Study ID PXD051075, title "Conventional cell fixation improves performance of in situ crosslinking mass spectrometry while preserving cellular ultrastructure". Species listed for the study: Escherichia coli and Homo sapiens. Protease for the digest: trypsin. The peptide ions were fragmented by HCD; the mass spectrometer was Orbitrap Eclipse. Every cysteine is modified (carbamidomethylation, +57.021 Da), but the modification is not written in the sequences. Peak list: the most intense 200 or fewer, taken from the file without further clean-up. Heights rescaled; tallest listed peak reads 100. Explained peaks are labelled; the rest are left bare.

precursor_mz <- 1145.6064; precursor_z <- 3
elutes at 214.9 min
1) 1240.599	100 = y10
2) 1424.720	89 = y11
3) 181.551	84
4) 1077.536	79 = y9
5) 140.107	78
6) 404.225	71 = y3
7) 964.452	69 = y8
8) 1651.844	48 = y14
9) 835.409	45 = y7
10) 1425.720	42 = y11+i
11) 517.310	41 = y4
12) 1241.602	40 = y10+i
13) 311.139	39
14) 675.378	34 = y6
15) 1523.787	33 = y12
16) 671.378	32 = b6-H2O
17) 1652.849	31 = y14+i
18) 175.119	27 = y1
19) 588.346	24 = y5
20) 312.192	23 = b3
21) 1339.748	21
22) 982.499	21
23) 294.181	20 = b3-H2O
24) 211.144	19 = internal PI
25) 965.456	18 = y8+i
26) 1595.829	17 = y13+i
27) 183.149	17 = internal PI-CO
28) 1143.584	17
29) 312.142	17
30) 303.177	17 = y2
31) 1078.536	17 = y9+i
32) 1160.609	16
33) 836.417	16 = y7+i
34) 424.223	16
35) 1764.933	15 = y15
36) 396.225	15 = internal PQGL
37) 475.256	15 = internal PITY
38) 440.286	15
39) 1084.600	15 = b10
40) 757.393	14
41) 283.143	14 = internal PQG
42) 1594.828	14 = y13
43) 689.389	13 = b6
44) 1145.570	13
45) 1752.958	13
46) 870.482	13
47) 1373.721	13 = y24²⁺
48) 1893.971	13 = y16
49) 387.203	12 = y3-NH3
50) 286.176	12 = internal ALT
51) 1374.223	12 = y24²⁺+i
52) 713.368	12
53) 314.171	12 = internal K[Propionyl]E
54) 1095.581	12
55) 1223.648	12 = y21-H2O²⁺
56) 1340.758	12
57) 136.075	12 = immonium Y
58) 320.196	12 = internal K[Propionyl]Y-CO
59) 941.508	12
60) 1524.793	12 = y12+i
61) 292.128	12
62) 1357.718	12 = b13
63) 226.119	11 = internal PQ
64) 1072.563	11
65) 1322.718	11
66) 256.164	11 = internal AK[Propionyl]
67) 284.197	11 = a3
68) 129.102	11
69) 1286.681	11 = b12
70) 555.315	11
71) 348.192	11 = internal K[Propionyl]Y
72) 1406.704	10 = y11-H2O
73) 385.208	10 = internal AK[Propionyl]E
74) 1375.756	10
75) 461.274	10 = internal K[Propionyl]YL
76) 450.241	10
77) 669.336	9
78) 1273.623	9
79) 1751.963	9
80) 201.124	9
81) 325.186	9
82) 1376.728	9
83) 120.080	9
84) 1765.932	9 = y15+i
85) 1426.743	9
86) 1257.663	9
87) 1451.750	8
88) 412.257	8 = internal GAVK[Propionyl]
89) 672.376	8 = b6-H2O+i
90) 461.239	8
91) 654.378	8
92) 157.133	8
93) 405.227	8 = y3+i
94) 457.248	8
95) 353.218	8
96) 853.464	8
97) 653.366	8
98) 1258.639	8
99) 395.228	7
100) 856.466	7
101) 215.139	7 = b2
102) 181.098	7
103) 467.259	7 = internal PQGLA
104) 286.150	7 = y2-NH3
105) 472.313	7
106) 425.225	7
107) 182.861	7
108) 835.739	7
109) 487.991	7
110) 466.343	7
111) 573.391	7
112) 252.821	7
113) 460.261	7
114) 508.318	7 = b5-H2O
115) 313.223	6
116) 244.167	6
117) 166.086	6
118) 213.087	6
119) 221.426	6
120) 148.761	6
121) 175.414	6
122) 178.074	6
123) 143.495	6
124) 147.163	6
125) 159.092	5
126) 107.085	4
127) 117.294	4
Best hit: LTPITYPQGLAMAK[Propionyl]EIGAVK[Propionyl]YLECSALTQR, 0.90
Modified residues: propionylation on K14 and propionylation on K20
Molecular formula: C154H252N38O46S2
Theoretical neutral mass: 3433.7989 Da
Precursor mass error: -0.5 ppm
Matched intensity: 62%
Bonds covered: 22 of 29
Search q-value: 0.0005
Taxon: Homo sapiens
Stretches of unproven order: L1-T2, I4-Y6, P7-L10, A11-M12